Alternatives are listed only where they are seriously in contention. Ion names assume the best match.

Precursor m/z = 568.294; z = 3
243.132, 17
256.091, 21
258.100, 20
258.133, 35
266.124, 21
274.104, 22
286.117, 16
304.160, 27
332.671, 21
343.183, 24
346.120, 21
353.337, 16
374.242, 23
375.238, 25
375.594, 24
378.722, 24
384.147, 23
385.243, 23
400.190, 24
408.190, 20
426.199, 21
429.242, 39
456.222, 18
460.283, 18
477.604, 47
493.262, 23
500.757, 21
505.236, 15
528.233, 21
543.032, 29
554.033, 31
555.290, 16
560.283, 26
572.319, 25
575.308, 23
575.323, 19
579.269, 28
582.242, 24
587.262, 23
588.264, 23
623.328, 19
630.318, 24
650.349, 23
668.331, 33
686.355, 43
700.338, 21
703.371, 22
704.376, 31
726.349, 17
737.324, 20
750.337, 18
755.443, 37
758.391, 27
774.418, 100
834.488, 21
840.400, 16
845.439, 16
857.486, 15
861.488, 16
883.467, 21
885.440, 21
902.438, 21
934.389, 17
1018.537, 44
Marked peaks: 256.091 -> b3-H2O | 274.104 -> b3 | 343.183 -> y6-H2O 2+ | 374.242 -> y3 | 500.757 -> y10-NH3 2+ | 575.308 -> y5 | 587.262 -> b6 | 668.331 -> b7-H2O | 686.355 -> y6-NH3 | 703.371 -> y6 | 774.418 -> y7 | 840.400 -> b9-H2O | 845.439 -> y8
Rank 1: GESLEAVATAAQSNVQK
Match probability: 90%
Modified residues: none; Source protein: Parvulin-like PPIase (CCNA_01971, A0A0H3C975); Protein's organism: Caulobacter vibrioides; Precursor neutral mass: 1701.860 Da

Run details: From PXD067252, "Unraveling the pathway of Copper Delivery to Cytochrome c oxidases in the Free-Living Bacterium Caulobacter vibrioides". Sample from Caulobacter vibrioides NA1000. Experimental condition: strain: NA1000; material: whole cells. The protease here was trypsin. Data acquired on timsTOF Pro.